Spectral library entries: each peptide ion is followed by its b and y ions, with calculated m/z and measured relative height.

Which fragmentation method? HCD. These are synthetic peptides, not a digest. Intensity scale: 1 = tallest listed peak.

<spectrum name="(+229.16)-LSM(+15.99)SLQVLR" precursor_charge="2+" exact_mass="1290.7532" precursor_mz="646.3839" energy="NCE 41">
<m_z>175.119 288.203 343.254 387.271 430.286 515.330 577.322 628.414 664.354 715.446 777.438 905.496 1117.649</m_z>
<RelativeIntensity>1.00 0.10 0.38 0.07 0.21 0.07 0.05 0.38 0.19 0.26 0.10 0.12 0.05</RelativeIntensity>
<label>"y1+" "y2+" "b1+" "y3+" "b2+" "y4+" "b3+" "y5+" "b4+" "y6+" "b5+" "b6+" "b8+"</label>
</spectrum>

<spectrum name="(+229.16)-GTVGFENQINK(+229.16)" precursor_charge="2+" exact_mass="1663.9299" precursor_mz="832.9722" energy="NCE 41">
<m_z>287.192 376.276 388.239 487.308 490.319 544.329 603.403 691.398 731.461 820.440 845.504 934.483 974.547 1062.542 1121.615 1175.626 1178.637 1277.705 1289.669 1378.753</m_z>
<RelativeIntensity>0.44 0.53 1.00 0.49 0.67 0.77 0.26 0.39 0.09 0.40 0.13 0.37 0.06 0.27 0.03 0.05 0.07 0.02 0.03 0.01</RelativeIntensity>
<label>"b1+" "y1+" "b2+" "b3+" "y2+" "b4+" "y3+" "b5+" "y4+" "b6+" "y5+" "b7+" "y6+" "b8+" "y7+" "b9+" "y8+" "y9+" "b10+" "y10+"</label>
</spectrum>

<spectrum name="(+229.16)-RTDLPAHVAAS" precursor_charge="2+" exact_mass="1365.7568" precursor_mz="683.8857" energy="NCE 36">
<m_z>177.087 386.271 406.745 442.264 484.251 510.793 560.327 595.846 602.346 631.364 715.430 765.425 883.520 1020.579</m_z>
<RelativeIntensity>0.01 0.01 0.03 0.10 0.02 1.00 0.31 0.26 0.13 0.07 0.04 0.01 0.19 0.03</RelativeIntensity>
<label>"y2+" "b1+" "b5++" "b6++" "y5+" "b7++" "b8++" "b9++" "b3+" "b10++" "b4+" "y8+" "b6+" "b7+"</label>
</spectrum>

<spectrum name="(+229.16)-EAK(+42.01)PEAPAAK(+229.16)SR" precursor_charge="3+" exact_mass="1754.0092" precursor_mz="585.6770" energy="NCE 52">
<m_z>175.119 262.151 300.681 345.727 349.208 359.213 429.772 430.250 465.290 578.338 600.355 619.409 690.446 697.408 761.483 826.451 858.536 897.488 929.573 1058.616 1155.668</m_z>
<RelativeIntensity>0.42 0.12 0.05 0.01 0.01 1.00 0.14 0.75 0.11 0.04 0.98 0.02 0.05 0.04 0.06 0.11 0.19 0.03 0.10 0.03 0.14</RelativeIntensity>
<label>"y1+" "y2+" "b3++" "y4++" "b4++" "b1+" "y6++" "b2+" "y7++" "y9++" "b3+" "y3+" "y4+" "b4+" "y5+" "b5+" "y6+" "b6+" "y7+" "y8+" "y9+"</label>
</spectrum>

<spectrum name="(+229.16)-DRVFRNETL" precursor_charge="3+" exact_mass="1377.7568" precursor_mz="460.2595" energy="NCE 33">
<m_z>132.102 233.150 251.153 300.687 345.197 374.221 390.206 452.272 509.293 517.791 573.815 624.338 632.336 779.405 878.473</m_z>
<RelativeIntensity>1.00 0.44 1.00 0.07 0.82 0.33 0.11 0.26 0.19 0.82 0.11 0.15 0.07 0.30 0.30</RelativeIntensity>
<label>"y1+" "y2+" "b2++" "b3++" "b1+" "b4++" "y6++" "b5++" "b6++" "y8++" "b7++" "b8++" "y5+" "y6+" "y7+"</label>
</spectrum>

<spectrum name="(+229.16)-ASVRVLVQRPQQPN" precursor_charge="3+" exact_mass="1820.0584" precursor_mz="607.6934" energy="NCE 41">
<m_z>133.061 230.114 301.207 322.208 358.172 371.742 388.239 428.284 477.819 487.308 541.848 583.283 619.898 668.425 717.420 732.454 739.385 760.936 796.483 867.443 954.630 966.512 1079.596 1082.688 1178.664</m_z>
<RelativeIntensity>0.20 1.00 0.12 0.47 0.03 0.06 0.25 0.15 0.31 0.19 0.26 0.05 0.04 0.18 0.02 0.18 0.03 0.02 0.07 0.05 0.03 0.06 0.06 0.03 0.05</RelativeIntensity>
<label>"y1+" "y2+" "b1+" "b4++" "y3+" "b5++" "b2+" "b6++" "b7++" "b3+" "b8++" "y5+" "b9++" "b10++" "y12++" "b11++" "y6+" "y13++" "b12++" "y7+" "b7+" "y8+" "y9+" "b8+" "y10+"</label>
</spectrum>

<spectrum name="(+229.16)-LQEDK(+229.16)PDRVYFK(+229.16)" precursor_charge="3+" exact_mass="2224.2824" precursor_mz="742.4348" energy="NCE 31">
<m_z>343.254 376.276 471.292 523.344 577.332 600.355 642.864 686.407 715.382 720.914 755.961 770.448 785.476 813.474 851.980 877.996 925.514 941.577 942.025 1072.640 1284.720</m_z>
<RelativeIntensity>0.22 0.08 0.33 0.02 0.06 0.05 0.09 0.04 0.57 0.08 1.00 0.02 0.06 0.09 0.02 0.04 0.03 0.08 0.12 0.03 0.13</RelativeIntensity>
<label>"b1+" "y1+" "y5++" "y2+" "y7++" "b3+" "b7++" "y3+" "b4+" "b8++" "y8++" "b9++" "y4+" "y9++" "b10++" "y10++" "b11++" "y5+" "y11++" "b5+" "b7+"</label>
</spectrum>

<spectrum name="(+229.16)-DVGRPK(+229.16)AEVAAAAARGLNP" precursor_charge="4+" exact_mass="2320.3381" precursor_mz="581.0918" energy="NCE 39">
<m_z>116.071 230.114 329.198 345.197 371.238 394.917 437.931 444.266 470.954 494.633 501.287 518.312 523.309 541.991 565.670 589.349 626.701 627.357 641.383 656.393 657.388 659.723 660.390 698.085 698.394 705.927 736.099 741.446 769.432 776.964 784.460 812.483 832.986 840.469 848.001 883.520 911.506 1010.574</m_z>
<RelativeIntensity>1.00 0.07 0.43 0.58 0.04 0.06 0.69 0.16 0.27 0.49 0.13 0.58 0.06 0.45 0.49 0.26 0.08 0.33 0.15 0.29 0.10 0.34 0.35 0.19 0.62 0.20 0.56 0.33 0.41 0.23 0.09 0.20 0.18 0.29 0.13 0.05 0.24 0.11</RelativeIntensity>
<label>"y1+" "y2+" "b4++" "b1+" "b6+++" "b7+++" "b8+++" "b2+" "b9+++" "b10+++" "b3+" "b11+++" "y14+++" "b12+++" "b13+++" "b14+++" "y17+++" "y6+" "b15+++" "b8++" "b4+" "y18+++" "b16+++" "b17+++" "y7+" "b9++" "b18+++" "b10++" "y8+" "b11++" "y14++" "b12++" "y15++" "y9+" "b13++" "b14++" "y10+" "y11+"</label>
</spectrum>

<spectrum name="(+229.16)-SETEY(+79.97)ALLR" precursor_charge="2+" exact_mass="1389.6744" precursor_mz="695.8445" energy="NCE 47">
<m_z>175.119 288.203 317.202 401.287 446.245 472.324 547.292 676.335 715.354 844.396 919.365 945.444 990.402</m_z>
<RelativeIntensity>1.00 0.17 0.19 0.07 0.25 0.06 0.17 0.65 0.06 0.02 0.19 0.04 0.07</RelativeIntensity>
<label>"y1+" "y2+" "b1+" "y3+" "b2+" "y4+" "b3+" "b4+" "y5+" "y6+" "b5+" "y7+" "b6+"</label>
</spectrum>

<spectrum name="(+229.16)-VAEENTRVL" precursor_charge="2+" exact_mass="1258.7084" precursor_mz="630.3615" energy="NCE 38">
<m_z>132.102 231.170 329.239 387.271 400.276 488.319 515.280 529.318 564.814 602.362 658.361 731.405 772.404 860.447 873.452 931.484</m_z>
<RelativeIntensity>0.07 0.28 0.74 0.09 0.33 0.10 1.00 0.47 0.14 0.25 0.40 0.18 0.27 0.08 0.11 0.39</RelativeIntensity>
<label>"y1+" "y2+" "b1+" "y3+" "b2+" "y4+" "b7++" "b3+" "b8++" "y5+" "b4+" "y6+" "b5+" "y7+" "b6+" "y8+"</label>
</spectrum>

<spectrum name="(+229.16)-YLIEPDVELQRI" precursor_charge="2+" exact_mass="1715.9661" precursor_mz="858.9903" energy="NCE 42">
<m_z>132.102 288.203 393.234 416.262 506.318 529.346 619.402 658.388 748.444 757.457 872.484 960.524 969.536 1059.592 1098.579 1188.635 1211.663 1324.747 1429.778</m_z>
<RelativeIntensity>0.02 0.08 1.00 0.22 0.69 0.18 0.29 0.03 0.36 0.36 0.02 0.20 0.19 0.03 0.07 0.05 0.09 0.05 0.01</RelativeIntensity>
<label>"y1+" "y2+" "b1+" "y3+" "b2+" "y4+" "b3+" "y5+" "b4+" "y6+" "y7+" "b6+" "y8+" "b7+" "y9+" "b8+" "y10+" "y11+" "b10+"</label>
</spectrum>

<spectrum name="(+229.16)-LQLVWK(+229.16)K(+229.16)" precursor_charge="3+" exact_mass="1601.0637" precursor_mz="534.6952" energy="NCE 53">
<m_z>343.254 376.276 460.310 471.313 509.844 566.386 584.397 683.465 733.534 869.545 919.613 1131.765</m_z>
<RelativeIntensity>0.67 0.46 0.02 1.00 0.02 0.02 0.43 0.18 0.05 0.01 0.03 0.01</RelativeIntensity>
<label>"b1+" "y1+" "y3++" "b2+" "y4++" "y5++" "b3+" "b4+" "y2+" "b5+" "y3+" "y5+"</label>
</spectrum>